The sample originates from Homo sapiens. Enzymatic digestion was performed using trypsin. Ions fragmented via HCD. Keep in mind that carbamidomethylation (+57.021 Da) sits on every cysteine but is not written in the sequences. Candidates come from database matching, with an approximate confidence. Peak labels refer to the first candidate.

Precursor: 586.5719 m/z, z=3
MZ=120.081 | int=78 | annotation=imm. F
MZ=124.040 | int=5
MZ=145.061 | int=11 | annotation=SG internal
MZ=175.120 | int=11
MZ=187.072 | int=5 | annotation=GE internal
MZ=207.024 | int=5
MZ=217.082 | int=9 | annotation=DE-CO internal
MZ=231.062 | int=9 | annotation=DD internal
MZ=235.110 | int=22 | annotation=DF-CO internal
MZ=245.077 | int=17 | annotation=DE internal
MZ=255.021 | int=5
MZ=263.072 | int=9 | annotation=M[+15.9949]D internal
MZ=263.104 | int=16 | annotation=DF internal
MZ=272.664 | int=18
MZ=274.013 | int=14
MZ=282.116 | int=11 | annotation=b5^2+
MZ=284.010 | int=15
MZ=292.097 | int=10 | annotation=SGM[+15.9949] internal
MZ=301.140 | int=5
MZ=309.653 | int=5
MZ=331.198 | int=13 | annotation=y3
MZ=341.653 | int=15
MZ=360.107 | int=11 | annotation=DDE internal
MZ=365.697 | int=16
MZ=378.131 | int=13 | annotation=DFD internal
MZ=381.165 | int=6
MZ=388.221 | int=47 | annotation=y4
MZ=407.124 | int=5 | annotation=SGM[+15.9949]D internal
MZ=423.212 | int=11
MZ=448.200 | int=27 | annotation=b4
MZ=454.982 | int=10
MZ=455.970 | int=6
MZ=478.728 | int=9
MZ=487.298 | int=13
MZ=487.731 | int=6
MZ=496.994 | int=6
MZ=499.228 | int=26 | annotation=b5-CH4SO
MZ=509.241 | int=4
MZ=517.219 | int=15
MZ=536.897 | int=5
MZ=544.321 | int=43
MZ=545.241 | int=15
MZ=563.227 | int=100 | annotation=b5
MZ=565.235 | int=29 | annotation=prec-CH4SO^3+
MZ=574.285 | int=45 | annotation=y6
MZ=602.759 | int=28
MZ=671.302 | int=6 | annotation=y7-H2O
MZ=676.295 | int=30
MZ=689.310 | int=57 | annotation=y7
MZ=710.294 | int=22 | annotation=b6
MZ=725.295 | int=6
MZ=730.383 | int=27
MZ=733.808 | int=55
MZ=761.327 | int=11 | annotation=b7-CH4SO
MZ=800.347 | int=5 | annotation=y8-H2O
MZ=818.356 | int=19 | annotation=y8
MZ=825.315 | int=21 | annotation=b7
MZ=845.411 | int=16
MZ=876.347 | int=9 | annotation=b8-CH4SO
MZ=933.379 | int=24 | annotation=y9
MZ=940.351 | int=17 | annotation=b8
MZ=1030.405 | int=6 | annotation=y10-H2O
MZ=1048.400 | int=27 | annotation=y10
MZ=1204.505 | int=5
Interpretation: RSGM[+15.9949]DFDDEDGEGPSK, probability 99%
Modified residues: oxidation on M4 | Molecular formula: C69H104N20O32S | Explained intensity: 63% | Cleavages seen: 9 of 15 | Source protein: Aryl hydrocarbon receptor nuclear translocator 2 (ARNT2, Q9HBZ2) | Location: 47-62